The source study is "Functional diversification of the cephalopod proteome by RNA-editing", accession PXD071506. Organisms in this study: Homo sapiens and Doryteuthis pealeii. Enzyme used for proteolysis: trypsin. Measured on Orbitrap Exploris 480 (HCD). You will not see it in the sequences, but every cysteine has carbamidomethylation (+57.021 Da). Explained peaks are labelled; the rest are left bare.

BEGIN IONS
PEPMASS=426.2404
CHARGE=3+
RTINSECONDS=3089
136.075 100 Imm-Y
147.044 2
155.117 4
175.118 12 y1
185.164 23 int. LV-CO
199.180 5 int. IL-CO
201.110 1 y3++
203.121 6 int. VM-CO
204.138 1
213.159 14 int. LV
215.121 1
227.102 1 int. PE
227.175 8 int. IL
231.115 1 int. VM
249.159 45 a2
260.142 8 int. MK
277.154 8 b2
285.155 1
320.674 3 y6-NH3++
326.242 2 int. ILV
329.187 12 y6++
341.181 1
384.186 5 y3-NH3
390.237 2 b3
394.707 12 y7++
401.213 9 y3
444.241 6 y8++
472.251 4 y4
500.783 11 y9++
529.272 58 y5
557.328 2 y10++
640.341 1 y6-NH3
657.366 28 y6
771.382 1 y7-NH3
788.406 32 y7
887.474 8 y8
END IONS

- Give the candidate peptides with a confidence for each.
  * YILVMKGAPER | 0.90
* YLLVMKGAPER | 0.05
The sequence fits with Ile and with Leu.